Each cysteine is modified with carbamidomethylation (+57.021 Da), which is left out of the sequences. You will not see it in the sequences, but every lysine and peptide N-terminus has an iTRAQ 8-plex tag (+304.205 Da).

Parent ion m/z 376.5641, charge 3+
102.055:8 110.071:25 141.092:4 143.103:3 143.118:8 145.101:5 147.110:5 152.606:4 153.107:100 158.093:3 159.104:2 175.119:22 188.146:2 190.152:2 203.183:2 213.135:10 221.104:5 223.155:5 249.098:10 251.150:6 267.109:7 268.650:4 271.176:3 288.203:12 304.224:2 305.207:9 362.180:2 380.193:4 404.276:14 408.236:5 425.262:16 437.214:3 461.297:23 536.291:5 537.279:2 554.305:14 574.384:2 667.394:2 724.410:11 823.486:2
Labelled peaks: 175.119 y(1) | 288.203 y(2) | 425.262 y(3) | 213.135 y(3)^2 | 554.305 y(4) | 667.394 y(5) | 724.410 y(6) | 574.384 b(3) | 158.093 y(1)-NH3 | 271.176 y(2)-NH3 | 408.236 y(3)-NH3 | 536.291 y(4)-H2O | 537.279 y(4)-NH3 | 268.650 y(4)-H2O^2 | 223.155 int HL-CO | 249.098 int EH-H2O | 251.150 int HL | 267.109 int EH | 362.180 int LEH-H2O | 380.193 int LEH | 437.214 int GLEH | 102.055 Imm-E | 110.071 Imm-H
Candidates, best first:
1) VGLEHLR | 99%
PTMs: only the fixed ones
Mass error: -5.4 ppm
Explained intensity: 48%
Backbone bonds with an ion: 6 of 6
Observed mass: 1126.670 Da
Stretches of unproven order: none

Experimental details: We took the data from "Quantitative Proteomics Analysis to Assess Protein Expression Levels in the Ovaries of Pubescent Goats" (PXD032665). The material is from Capra hircus. Sample details: strain: Anhui white goat; material: ovary; itraq mix: prepubertal and pubertal ovaries. The sample was digested using trypsin. Tandem mass spectra were obtained on Q Exactive HF.